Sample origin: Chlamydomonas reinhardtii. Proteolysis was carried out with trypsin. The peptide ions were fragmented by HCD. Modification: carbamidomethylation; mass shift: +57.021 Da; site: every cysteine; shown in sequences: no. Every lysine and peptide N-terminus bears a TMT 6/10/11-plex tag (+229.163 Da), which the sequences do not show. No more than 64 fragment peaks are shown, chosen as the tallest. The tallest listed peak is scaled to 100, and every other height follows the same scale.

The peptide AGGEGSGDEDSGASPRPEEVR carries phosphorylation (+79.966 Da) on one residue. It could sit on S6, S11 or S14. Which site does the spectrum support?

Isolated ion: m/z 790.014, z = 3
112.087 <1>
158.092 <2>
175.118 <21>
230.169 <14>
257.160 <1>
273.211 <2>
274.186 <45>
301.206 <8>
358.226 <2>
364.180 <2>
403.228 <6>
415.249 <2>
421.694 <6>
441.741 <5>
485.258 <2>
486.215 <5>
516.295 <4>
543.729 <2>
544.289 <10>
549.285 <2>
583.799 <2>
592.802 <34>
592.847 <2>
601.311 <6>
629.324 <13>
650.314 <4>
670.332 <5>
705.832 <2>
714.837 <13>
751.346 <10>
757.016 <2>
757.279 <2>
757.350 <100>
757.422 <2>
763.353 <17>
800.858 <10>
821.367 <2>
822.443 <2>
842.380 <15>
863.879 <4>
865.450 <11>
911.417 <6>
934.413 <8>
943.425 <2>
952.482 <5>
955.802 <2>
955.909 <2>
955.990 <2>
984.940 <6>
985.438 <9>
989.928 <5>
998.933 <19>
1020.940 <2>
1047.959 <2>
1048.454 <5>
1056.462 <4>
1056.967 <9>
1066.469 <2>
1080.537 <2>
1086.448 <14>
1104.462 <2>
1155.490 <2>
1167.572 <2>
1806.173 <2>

The evidence from y11++ at 592.802, y13++ at 714.837 and y15++ at 800.858 fits S6 and not S11. S6 accounts for y11++ at 592.802, y13++ at 714.837 and y15++ at 800.858, which S14 cannot do. The answer is S6, corresponding to AGGEGS[+79.9663]GDEDSGASPRPEEVR.

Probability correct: 99%
Peak identities:
112.09 imm(R-NH3)
158.09 y1-NH3
175.12 y1
230.17 intact tag
257.16 y2-NH3
273.21 a1
274.19 y2
301.21 b1
358.23 b2
403.23 y3
415.25 b3
441.74 y7++
485.26 y8++
516.30 a4
544.29 b4
549.29 y10++
583.80 y11-H2O++
592.80 y11++
601.31 b5
629.32 y5
650.31 y12++
670.33 b6-H3PO4
705.83 y13-H2O++
714.84 y13++
757.35 precursor-H3PO4+++
800.86 y15++
821.37 b16-H3PO4++
842.38 b8-H3PO4
863.88 y17-H3PO4++
865.45 y7-NH3
934.41 b18-H3PO4++
952.48 y8-NH3
998.93 b19-H3PO4++
1080.54 y10-NH3
1086.45 b10-H3PO4
1167.57 y11-NH3